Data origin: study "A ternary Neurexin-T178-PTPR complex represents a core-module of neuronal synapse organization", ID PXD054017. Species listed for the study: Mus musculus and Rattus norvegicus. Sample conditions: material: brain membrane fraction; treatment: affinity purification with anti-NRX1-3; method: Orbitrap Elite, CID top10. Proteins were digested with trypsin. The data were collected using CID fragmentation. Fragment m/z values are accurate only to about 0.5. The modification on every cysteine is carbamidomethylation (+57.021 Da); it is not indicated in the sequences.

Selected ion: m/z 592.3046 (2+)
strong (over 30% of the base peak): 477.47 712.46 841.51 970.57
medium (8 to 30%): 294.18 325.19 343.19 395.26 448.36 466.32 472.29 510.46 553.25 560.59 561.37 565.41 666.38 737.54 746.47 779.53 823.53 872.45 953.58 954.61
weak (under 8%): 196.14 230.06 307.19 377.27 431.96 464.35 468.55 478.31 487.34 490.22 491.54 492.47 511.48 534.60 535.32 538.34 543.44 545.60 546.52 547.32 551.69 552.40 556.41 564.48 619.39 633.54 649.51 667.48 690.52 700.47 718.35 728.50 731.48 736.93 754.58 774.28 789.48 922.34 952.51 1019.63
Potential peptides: {"GK[+27.9949]EEFVATFK": "low, 45%", "[+27.9949]-GKEEFVATFK": "low, 40%"}
The peaks do not settle the modification site.
Precursor neutral mass: 1182.595 Da
Annotated peaks under the best match: 196.14 b2-H2O, 294.18 y2, 325.19 b3-H2O, 343.19 b3, 377.27 y3-H2O, 395.26 y3, 448.36 y4-H2O, 466.32 y4, 472.29 b4, 547.32 y5-H2O, 565.41 y5, 619.39 b5, 700.47 b6-H2O, 712.46 y6, 718.35 b6, 789.48 b7, 823.53 y7-H2O, 841.51 y7, 872.45 b8-H2O, 952.51 y8-H2O, 953.58 y8-NH3, 954.61 y8-NH3 iso1, 970.57 y8, 1019.63 b9-H2O